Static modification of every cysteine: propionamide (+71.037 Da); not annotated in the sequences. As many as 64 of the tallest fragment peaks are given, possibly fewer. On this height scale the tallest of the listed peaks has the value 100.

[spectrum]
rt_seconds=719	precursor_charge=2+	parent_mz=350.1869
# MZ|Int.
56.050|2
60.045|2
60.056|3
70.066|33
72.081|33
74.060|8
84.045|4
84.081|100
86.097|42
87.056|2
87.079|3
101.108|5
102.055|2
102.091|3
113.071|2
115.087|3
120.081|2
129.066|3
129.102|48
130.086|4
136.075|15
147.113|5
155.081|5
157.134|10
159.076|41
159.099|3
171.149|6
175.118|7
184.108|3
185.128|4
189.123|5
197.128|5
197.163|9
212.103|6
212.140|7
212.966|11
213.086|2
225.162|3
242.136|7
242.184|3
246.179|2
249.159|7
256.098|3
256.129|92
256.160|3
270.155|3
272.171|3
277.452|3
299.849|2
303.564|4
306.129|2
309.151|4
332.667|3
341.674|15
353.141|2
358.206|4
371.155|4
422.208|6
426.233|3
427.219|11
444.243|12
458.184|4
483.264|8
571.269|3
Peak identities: 102.055 -> y1; 159.076 -> y2; 256.129 -> y3; 371.155 -> y4; 458.184 -> y5; 571.269 -> y6; 242.184 -> b2; 444.243 -> b4; 84.045 -> y1-H2O; 353.141 -> y4-H2O; 225.162 -> b2-NH3; 426.233 -> b4-H2O; 427.219 -> b4-NH3; 101.108 -> a1; 341.674 -> p-NH3++; 155.081 -> int(PG); 213.086 -> int(DP); 60.045 -> S immonium; 70.066 -> P immonium; 84.081 -> K-NH3 immonium; 86.097 -> L/I immonium
Sequence: KLSDPGT(-h2o)
Estimated probability: 90%
Modified residues: dehydration on T7 | Theoretical neutral mass: 698.3599 Da | Matched intensity: 58% | Bonds covered: 6 of 6 | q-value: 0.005 | Source protein: Cytochrome P450 family 4 subfamily A member 59 (CYP4A11, A0ABI0NZF4) | Organism: Bos taurus | Precursor neutral mass: 698.359 Da | Order taken from the database: none

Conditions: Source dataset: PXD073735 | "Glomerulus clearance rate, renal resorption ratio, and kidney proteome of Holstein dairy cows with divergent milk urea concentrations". Sample species: Bos taurus. Sample conditions: strain: German Holstein; material: kidney cortex and medulla; medium: total mixed ration, 15% crude protein. The proteins were cleaved with trypsin. Spectra were acquired on Q Exactive HF.